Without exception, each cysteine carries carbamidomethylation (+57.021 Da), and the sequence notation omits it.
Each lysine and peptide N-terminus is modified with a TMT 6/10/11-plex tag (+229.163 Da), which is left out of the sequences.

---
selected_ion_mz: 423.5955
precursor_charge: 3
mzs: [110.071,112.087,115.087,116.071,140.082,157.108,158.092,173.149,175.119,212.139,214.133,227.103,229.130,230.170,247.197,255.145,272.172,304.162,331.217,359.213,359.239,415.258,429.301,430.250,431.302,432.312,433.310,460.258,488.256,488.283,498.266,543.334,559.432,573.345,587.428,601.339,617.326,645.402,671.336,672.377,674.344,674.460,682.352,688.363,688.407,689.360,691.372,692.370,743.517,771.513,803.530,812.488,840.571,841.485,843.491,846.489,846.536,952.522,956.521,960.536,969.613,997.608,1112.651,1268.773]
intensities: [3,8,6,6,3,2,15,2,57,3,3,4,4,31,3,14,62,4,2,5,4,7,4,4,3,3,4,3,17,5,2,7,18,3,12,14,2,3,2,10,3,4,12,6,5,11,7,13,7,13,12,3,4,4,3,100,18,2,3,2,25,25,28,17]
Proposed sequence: KPSPEPR, outside chance; alternatively KSPPEPR, outside chance
The fragments do not clearly separate these candidates.
Neutral mass: 1267.765 Da
Ions assigned, taking the likeliest candidate:
Imm-R-NH3	112.09
y1-H2O	157.11
y1-NH3	158.09
y1	175.12
cleaved tag	230.17
y2-NH3	255.15
y2	272.17
y4	498.27
a1	559.43
b1	587.43
y6	682.35
a3	743.52
b3	771.51
a5	969.61
b5	997.61
prec	1268.77

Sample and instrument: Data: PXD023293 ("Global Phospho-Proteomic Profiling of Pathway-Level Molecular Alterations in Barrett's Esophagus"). Material from Homo sapiens was analysed. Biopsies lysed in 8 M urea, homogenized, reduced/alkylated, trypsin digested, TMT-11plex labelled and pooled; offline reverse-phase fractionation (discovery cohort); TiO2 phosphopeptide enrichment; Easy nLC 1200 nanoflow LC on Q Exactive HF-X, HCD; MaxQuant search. Sample conditions: material: esophageal biopsy; multiplexed: Barrett's esophagus, paired adjacent normal and non-Barrett's control biopsies. Protease used: trypsin. The experiment used Q Exactive HF-X as its mass spectrometer. Multiply charged fragments may be listed at their singly charged m/z, since the data were charge-deconvoluted.